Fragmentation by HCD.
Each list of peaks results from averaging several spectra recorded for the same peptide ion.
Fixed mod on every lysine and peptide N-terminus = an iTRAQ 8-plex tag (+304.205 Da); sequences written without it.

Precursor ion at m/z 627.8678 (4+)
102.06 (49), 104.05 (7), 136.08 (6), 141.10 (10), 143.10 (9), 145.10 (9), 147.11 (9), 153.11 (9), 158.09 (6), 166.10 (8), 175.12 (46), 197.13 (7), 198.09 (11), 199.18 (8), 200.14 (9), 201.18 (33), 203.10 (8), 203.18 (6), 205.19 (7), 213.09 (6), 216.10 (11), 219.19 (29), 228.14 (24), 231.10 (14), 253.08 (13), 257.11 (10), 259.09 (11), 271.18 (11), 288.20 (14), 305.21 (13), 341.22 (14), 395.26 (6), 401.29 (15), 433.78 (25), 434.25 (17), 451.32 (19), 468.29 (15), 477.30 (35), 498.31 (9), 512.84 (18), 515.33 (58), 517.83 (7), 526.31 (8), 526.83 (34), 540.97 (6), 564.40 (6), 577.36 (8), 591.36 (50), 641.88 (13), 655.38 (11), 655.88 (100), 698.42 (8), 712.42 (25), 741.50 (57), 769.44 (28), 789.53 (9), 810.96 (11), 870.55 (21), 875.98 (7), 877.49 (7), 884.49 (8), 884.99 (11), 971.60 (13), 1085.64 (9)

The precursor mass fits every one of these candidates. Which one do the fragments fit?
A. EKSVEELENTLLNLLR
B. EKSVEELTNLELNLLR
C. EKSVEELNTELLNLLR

C
Looking at matched b and y ions, we get 14 for A, 13 for B and 16 for C.

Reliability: secure, 99%
What each peak is: 175.12 -> y1; 288.20 -> y2; 401.29 -> y3; 515.33 -> y4; 741.50 -> y6; 870.55 -> y7; 971.60 -> y8; 1085.64 -> y9; 433.78 -> b2 2+; 477.30 -> b3 2+; 526.83 -> b4 2+; 591.36 -> b5 2+; 655.88 -> b6 2+; 712.42 -> b7 2+; 769.44 -> b8 2+; 884.49 -> b10 2+; 158.09 -> y1-NH3; 271.18 -> y2-NH3; 498.31 -> y4-NH3; 655.38 -> y11-H2O 2+; 468.29 -> b3-H2O 2+; 517.83 -> b4-H2O 2+; 810.96 -> b9-H2O 2+; 875.98 -> b10-NH3 2+; 198.09 -> internal NT-H2O; 200.14 -> internal LN-CO; 203.10 -> internal TE-CO; 213.09 -> internal TE-H2O; 216.10 -> internal NT; 228.14 -> internal LN; 231.10 -> internal TE; 259.09 -> internal EE; 341.22 -> internal LLN; 102.06 -> E immonium; 305.21 -> tag ion; 884.99 -> b10 2+ isotope